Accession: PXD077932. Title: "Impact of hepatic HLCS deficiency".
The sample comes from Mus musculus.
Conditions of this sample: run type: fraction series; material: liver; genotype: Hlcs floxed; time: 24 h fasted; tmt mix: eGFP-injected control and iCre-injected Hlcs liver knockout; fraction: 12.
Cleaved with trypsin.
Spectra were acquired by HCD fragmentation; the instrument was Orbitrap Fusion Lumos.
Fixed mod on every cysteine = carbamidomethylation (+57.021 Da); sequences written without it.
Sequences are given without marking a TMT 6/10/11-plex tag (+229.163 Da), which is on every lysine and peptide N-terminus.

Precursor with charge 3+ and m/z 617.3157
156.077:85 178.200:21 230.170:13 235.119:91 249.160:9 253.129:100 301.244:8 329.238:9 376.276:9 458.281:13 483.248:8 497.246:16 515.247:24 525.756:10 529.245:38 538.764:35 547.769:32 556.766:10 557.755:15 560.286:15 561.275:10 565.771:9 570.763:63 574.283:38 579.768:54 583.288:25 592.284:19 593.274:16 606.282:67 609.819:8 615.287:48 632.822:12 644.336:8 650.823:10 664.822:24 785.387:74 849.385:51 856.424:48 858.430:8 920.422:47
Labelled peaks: 156.077 = y1; 230.170 = intact tag; 235.119 = y2-H2O; 253.129 = y2; 301.244 = a1; 329.238 = b1; 458.281 = b2; 529.245 = b7^2+; 570.763 = b8-H2O^2+; 579.768 = b8^2+; 606.282 = b9-H2O^2+; 615.287 = b9^2+; 664.822 = b10^2+; 785.387 = b5-CH4SO; 849.385 = b5; 856.424 = b6-CH4SO; 920.422 = b6
Assignment: VEM(+15.99)EDAHTAVVGIPH
Conf.: 0.99
Not ruled out: -
Mods: oxidation on M3 | Precursor error: +0.5 ppm | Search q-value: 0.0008 | Protein match: Protein phosphatase 1B (Ppm1b, P36993) | Organism: Mus musculus | Order not shown by the fragments: M3-D5, V11-I13